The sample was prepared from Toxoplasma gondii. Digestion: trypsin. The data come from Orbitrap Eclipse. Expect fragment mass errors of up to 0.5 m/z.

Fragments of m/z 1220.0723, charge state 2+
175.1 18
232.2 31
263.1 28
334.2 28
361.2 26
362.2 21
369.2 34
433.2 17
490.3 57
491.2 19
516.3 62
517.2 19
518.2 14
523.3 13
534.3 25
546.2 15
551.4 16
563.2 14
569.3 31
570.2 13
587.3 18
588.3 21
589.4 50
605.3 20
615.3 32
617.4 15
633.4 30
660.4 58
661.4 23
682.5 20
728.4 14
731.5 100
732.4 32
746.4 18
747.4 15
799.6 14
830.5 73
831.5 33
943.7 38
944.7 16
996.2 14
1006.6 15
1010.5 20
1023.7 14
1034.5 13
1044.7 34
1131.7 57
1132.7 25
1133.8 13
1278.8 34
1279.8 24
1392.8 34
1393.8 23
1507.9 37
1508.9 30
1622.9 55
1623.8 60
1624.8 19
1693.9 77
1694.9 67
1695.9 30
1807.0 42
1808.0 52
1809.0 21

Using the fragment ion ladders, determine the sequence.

A neutral mass of 2438.130 Da follows from the precursor at m/z 1220.0723 with charge 2+.

Series: y; read from: C-terminus; start: water plus a proton (19.018):
y1 175.1: +156.1 = R
y2 232.2: +57.1 = G
y3 361.2: +129.0 = E
y4 490.3: +129.1 = E
y5 589.4: +99.1 = V
y6 660.4: +71.0 = A
y7 731.5: +71.1 = A
y8 830.5: +99.0 = V
y9 943.7: +113.2 = L/I
y10 1044.7: +101.0 = T
y11 1131.7: +87.0 = S
y12 1278.8: +147.1 = F
y13 1392.8: +114.0 = N
y14 1507.9: +115.1 = D
y15 1622.9: +115.0 = D
y16 1693.9: +71.0 = A
y17 1807.0: +113.1 = L/I
Subtract the last y ion from the whole peptide (MH+): 632.1 = unidentified residues

b series, N-terminal residue first, counted from a proton (1.007):
b? 534.3: +533.3 = unidentified residues
b? 633.4: +99.1 = V
b? 746.4: +113.0 = L/I

What the steps support is <gap 533.3>VLADDNFSTLVAAVEEGR; they leave the rest open. Mass does not tell L from I, so L stands for either.

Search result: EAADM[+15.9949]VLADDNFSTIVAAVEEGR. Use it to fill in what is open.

EAADM[+15.9949] accounts for the 533.3 gap (calc. 533.179).
The peptide's calculated mass is 2438.127 Da.

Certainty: 0.99
Labelled peaks:
y1+	175.1
y2+	232.2
y3+	361.2
b4-H2O+	369.2
y4+	490.3
y4+ M+1	491.2
b5-H2O+	516.3
b5-H2O+ M+1	517.2
b5+	534.3
y5+	589.4
a6+	605.3
b6-H2O+	615.3
b6+	633.4
y6+	660.4
y6+ M+1	661.4
b7-H2O+	728.4
y7+	731.5
y7+ M+1	732.4
b7+	746.4
b8-H2O+	799.6
y8+	830.5
y8+ M+1	831.5
y9+	943.7
y9+ M+1	944.7
y10+	1044.7
y11+	1131.7
y11+ M+1	1132.7
y12+	1278.8
y12+ M+1	1279.8
y13+	1392.8
y13+ M+1	1393.8
y14+	1507.9
y14+ M+1	1508.9
y15+	1622.9
y15+ M+1	1623.8
y16+	1693.9
y16+ M+1	1694.9
y17+	1807.0
y17+ M+1	1808.0